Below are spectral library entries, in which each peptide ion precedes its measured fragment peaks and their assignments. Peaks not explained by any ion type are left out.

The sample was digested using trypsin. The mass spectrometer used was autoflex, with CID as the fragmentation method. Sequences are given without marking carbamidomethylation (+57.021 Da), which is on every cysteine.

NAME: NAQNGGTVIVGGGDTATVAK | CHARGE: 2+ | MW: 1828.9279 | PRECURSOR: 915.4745
ProductMz | intensity (%) | ion
1829.9375 | 100 | parent
1644.8438 | 5 | y18
1627.8190 | 3 | y18-NH3
1402.7389 | 3 | y16
1187.6481 | 5 | y13
1088.5963 | 16 | y12
1068.5519 | 1 | b12
975.5111 | 14 | y11
954.5066 | 8 | b10
936.4930 | 3 | b10-H2O
876.4427 | 22 | y10
855.4254 | 8 | b9
838.4069 | 4 | b9-NH3
822.9418 | 2 | y18++
819.4156 | 6 | y9
762.3992 | 2 | y8
742.3503 | 10 | b8
724.3428 | 8 | b8-H2O
643.2858 | 7 | b7
626.2638 | 1 | b7-NH3
625.2810 | 3 | b7-H2O
542.2294 | 1 | b6
485.2112 | 2 | b5
428.1875 | 3 | b4
314.1420 | 3 | b3
END
Posterior probability: 0.99